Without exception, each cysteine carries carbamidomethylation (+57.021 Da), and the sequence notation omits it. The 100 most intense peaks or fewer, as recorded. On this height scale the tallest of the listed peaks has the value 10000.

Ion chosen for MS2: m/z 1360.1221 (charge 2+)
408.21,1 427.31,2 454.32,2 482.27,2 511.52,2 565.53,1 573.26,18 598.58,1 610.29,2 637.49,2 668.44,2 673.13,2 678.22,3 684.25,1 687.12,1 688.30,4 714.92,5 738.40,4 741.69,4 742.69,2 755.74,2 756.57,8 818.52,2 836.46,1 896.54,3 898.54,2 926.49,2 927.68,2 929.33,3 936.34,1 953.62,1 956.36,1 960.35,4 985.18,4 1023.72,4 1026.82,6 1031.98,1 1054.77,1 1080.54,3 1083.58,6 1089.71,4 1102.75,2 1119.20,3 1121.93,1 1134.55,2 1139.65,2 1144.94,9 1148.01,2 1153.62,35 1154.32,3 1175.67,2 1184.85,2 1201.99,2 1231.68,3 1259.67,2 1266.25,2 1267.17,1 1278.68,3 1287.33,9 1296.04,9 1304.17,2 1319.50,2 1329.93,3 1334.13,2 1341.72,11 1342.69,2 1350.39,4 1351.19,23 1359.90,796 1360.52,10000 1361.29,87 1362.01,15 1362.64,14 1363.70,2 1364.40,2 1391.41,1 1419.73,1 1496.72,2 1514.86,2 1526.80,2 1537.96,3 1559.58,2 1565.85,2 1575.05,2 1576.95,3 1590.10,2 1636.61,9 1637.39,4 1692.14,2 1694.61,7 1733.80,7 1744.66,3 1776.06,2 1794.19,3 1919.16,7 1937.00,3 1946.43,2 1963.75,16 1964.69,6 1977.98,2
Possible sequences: none found

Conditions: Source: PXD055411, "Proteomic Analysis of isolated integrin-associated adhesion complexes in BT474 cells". Organism(s): Homo sapiens. Instrument = LTQ FT. MS2 resolution: low (0.5 m/z tolerance).